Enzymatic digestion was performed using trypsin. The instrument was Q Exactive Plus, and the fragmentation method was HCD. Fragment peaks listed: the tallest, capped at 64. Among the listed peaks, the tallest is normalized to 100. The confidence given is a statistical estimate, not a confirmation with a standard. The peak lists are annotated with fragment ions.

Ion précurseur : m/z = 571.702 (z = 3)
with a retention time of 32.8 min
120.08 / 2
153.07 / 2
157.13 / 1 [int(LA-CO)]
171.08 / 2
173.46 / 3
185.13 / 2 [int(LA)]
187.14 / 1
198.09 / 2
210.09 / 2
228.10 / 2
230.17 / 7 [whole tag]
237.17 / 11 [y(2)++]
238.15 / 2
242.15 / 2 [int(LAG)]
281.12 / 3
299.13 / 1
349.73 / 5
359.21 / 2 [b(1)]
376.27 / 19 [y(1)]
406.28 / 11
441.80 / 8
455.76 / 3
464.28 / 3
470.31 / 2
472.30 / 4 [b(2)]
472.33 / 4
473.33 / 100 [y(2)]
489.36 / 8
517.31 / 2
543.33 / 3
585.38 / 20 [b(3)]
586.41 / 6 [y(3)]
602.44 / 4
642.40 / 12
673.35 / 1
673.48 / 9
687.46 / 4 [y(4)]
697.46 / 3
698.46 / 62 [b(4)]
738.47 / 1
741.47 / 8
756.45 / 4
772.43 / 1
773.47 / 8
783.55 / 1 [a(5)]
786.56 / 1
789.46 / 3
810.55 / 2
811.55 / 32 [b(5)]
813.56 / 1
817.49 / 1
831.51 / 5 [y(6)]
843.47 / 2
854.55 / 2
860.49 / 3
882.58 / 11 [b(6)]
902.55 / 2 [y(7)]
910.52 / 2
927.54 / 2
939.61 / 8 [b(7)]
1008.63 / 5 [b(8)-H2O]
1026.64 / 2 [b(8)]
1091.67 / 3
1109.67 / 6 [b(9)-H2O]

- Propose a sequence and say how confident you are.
  1. (tmt)-EILLLAGSTLPK(tmt) (very high)

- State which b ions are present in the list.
  b1, b2, b3, b4, b5, b6, b7 and b8.

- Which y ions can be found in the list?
  y1, y2, y3, y4, y6 and y7.

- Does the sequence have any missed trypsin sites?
  There are none.

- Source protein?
  Pre-rRNA-processing protein RIX1 (CTHT_0025150, G0S5R0, Chaetomium thermophilum), residues 434 to 445.